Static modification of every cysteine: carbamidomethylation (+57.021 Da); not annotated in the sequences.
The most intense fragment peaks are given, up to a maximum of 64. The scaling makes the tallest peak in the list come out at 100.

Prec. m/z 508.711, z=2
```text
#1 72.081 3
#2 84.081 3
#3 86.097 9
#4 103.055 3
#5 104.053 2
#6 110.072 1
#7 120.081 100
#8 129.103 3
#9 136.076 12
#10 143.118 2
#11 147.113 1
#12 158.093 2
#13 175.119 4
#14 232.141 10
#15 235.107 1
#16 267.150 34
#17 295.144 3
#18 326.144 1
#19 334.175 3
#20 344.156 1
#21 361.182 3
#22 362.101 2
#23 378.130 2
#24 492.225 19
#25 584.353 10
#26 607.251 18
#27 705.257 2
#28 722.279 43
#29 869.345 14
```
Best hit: FFDDMEGR
Chance of being right: 0.99
Close rivals: none in contention
Modifications: none
Monoisotopic mass: 1015.4069 Da
Explained intensity: 83%
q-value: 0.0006
Precursor neutral mass: 1015.407 Da
Matched peaks:
120.08	immonium F
722.28	y6+
267.15	a2+
492.23	y4+
607.25	y5+
869.35	y7+
232.14	y2+
175.12	y1+
361.18	y3+
295.14	b2+
378.13	internal FDD
158.09	y1-NH3+
362.10	internal DDM
104.05	immonium M
705.26	y6-NH3+
344.16	y3-NH3+

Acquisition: The sample is from Verticillium dahliae JR2. The sample: strain: JR2; material: mycelium; medium: potato dextrose medium; time: 72 h growth; extract: GFP-Trap affinity pull-down. The enzyme used for digestion was trypsin. Mass spectrometer used: Q Exactive HF. Processing: isotope clusters collapsed and converted to charge 1; other peaks left as measured.